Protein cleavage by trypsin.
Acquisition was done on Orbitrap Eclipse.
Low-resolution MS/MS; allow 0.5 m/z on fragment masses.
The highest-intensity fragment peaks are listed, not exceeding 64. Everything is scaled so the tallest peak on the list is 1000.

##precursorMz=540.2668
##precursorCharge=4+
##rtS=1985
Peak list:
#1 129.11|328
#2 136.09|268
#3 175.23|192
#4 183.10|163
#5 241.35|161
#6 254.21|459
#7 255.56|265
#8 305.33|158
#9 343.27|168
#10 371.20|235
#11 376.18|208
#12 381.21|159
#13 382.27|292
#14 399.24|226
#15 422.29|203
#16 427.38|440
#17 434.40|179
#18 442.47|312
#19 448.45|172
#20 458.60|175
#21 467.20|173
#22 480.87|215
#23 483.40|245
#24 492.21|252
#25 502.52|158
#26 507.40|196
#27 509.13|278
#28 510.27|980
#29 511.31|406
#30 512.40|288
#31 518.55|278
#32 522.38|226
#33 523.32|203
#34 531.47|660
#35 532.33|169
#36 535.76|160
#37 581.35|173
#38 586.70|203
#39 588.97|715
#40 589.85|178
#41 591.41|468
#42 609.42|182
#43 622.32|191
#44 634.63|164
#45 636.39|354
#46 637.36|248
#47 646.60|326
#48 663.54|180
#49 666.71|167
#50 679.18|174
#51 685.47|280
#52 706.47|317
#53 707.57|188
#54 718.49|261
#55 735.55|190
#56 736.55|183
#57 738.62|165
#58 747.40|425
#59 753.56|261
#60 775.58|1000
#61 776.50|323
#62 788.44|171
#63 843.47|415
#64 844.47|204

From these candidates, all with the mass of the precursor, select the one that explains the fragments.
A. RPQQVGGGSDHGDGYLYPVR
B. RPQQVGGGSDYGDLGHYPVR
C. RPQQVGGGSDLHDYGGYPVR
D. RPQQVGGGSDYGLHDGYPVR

Best fit: D

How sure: confident, 99%
Peak annotations: y1 175.23, y3 371.20, y5 591.41, y6 706.47, y7 843.47, y7²⁺ 422.29, y9²⁺ 507.40, y10²⁺ 588.97, y11²⁺ 646.60, y15²⁺ 775.58, b2 254.21, b3 382.27, b4 510.27, b5 609.42, b5²⁺ 305.33, b9²⁺ 434.40, a1 129.11, a5 581.35, immonium Y 136.09, b4 13C 511.31, y6 13C 707.57, y7 13C 844.47